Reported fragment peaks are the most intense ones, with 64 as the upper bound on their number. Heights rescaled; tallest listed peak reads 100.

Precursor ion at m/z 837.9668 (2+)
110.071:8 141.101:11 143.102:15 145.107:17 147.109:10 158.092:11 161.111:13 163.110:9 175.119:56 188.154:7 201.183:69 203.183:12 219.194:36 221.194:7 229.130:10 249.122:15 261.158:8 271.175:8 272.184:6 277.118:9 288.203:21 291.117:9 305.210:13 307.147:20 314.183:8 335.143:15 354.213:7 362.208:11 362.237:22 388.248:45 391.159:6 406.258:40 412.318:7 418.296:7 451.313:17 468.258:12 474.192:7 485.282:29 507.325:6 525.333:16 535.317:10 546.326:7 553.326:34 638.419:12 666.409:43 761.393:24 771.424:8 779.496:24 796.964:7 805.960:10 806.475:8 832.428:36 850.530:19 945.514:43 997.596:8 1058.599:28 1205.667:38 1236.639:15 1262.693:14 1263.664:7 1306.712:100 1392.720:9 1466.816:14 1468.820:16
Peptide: [iTRAQ8plex]-TFLLAFENM[Oxidation]LR (confidence 99%)
Molecular formula: C70[13C]7H123N18[15N]O20S
Calculated monoisotopic mass: 1673.9118 Da
Bond coverage: 8 of 10
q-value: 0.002
From protein: Tyrosinase copper-binding domain-containing protein (PTTT1_LOCUS30588, A0A8J9S7Y1)
Protein's organism: Phaeodactylum tricornutum
Neutral mass: 1673.919 Da
Residues whose order the peaks leave open: E7-M9
Marked peaks:
* 158.092 = y1-17
* 175.119 = y1
* 271.175 = y2-17
* 288.203 = y2
* 305.210 = whole tag
* 391.159 = int. FEN
* 406.258 = b1
* 485.282 = y4-64
* 525.333 = a2
* 535.317 = b2-18
* 553.326 = b2
* 638.419 = a3
* 666.409 = b3
* 761.393 = y6-64
* 779.496 = b4
* 805.960 = prec-64(2+)
* 832.428 = y7-64
* 850.530 = b5
* 945.514 = y8-64
* 997.596 = b6
* 1058.599 = y9-64
* 1205.667 = y10-64

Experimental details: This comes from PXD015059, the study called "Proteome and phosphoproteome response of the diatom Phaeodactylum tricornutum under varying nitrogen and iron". Sample source (organism): Phaeodactylum tricornutum. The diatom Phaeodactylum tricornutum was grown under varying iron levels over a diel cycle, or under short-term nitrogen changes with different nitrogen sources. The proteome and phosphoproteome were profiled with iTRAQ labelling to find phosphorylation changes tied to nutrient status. Experimental condition: material: cells. The protease used was trypsin. The experiment used LTQ Orbitrap Velos as its mass spectrometer.